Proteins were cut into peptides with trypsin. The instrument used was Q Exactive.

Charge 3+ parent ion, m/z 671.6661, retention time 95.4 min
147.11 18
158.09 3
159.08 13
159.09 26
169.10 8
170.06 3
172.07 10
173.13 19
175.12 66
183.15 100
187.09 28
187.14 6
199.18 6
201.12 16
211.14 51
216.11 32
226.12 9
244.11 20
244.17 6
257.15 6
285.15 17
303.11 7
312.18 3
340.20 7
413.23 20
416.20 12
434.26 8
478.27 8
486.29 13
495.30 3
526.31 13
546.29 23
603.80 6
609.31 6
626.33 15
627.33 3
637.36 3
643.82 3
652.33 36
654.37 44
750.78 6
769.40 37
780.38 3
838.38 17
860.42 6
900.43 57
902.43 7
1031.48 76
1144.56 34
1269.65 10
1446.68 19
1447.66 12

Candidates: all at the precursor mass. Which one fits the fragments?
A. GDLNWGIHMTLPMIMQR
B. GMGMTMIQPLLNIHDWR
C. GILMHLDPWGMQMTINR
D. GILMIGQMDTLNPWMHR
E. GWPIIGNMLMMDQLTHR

Answer: E
Matched b and y fragment ions: 1 for A, 2 for B, 1 for C, 2 for D and 12 for E.

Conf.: 0.98
Peaks accounted for: 158.09 (y1-NH3), 159.09 (W immonium), 172.07 (internal-GN), 175.12 (y1), 183.15 (internal-PI-CO), 211.14 (internal-PI), 216.11 (a2), 244.11 (b2), 303.11 (internal-GNM), 312.18 (y2), 413.23 (y3), 416.20 (internal-IGNM), 495.30 (internal-PIIGN), 526.31 (y4), 626.33 (internal-PIIGNM), 637.36 (y5-NH3), 654.37 (y5), 769.40 (y6), 780.38 (y13++), 900.43 (y7), 1031.48 (y8), 1144.56 (y9), 1446.68 (y12)